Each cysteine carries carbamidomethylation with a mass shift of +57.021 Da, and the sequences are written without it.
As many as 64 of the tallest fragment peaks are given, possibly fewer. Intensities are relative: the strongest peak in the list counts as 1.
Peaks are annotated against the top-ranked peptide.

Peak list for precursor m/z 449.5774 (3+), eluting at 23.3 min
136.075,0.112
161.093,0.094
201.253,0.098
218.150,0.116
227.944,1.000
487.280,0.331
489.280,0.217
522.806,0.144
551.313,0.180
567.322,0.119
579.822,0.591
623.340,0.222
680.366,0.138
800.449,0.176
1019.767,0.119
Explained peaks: y(13)++ (579.822) | y(10)++ (487.280) | y(14)++ (623.340) | y(12)++ (551.313) | y(11)++ (522.806) | a(2) (161.093)
Plausible peptides:
  TSGGAGGLGSLRASR	90%
Formula: C53H95N21O20
Theoretical neutral mass: 1345.7062 Da
Explained intensity: 43%
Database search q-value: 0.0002
Protein match: Desmin (Des, A0AAX6Q466)
Location: 59-73
Observed mass: 1345.710 Da

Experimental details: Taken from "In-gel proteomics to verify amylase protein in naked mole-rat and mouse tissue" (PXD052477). The study covers Mus musculus and Heterocephalus glaber. The sample: extract: in-gel tryptic digest. Digest: trypsin. Tandem mass spectra were obtained on Orbitrap Exploris 480 by means of HCD fragmentation.